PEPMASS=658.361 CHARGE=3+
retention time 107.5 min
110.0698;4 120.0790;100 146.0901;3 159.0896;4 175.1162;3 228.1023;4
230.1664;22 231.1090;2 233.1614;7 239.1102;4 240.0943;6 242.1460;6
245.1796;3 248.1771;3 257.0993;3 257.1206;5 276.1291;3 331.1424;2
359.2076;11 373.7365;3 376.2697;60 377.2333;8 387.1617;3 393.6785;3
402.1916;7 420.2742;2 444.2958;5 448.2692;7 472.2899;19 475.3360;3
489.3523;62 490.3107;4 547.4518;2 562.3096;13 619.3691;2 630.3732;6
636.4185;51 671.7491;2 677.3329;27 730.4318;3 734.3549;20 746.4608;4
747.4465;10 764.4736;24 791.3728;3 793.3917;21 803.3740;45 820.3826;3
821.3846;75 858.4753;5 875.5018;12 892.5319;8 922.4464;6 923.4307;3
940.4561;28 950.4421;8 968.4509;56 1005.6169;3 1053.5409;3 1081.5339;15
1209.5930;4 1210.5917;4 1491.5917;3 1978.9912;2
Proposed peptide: [+229.1629]-FANDGSFLQQFLK[+229.1629]
P(correct): 99%
Cleavages seen: 12 of 12 | Protein match: SURP and G-patch domain-containing protein 1 (Sugp1, Q8CH02) | Protein positions: 82-94 | Taxon: Mus musculus | Order taken from the database: none
Marked peaks: immonium F 120.08, intact tag 230.17, internal LQ 242.15, y2(2+) 245.18, internal QQ 257.12, internal QF 276.13, y1 376.27, b1 377.23, a2 420.27, b2 448.27, y2 489.35, b3 562.31, y3 636.42, b4 677.33, b5 734.35, y4-18 746.46, y4-17 747.45, y4 764.47, a6 793.39, b6-18 803.37, b6 821.38, y5-17 875.50, y5 892.53, a7 940.46, b7-18 950.44, b7 968.45, y6 1005.62, a8 1053.54, b8 1081.53, b9 1209.59, b9 isotope 1210.59

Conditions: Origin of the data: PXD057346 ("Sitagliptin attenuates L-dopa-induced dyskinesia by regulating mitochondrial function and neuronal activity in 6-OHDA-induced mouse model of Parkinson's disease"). The sample originates from Mus musculus. Conditions of this sample: run type: fraction series; material: striatum; mixed conditions: vehicle + L-dopa and sitagliptin + L-dopa; fraction: fraction 01. Peptides were produced with trypsin as the protease. Fragment spectra were generated by HCD and measured on Orbitrap Exploris 240.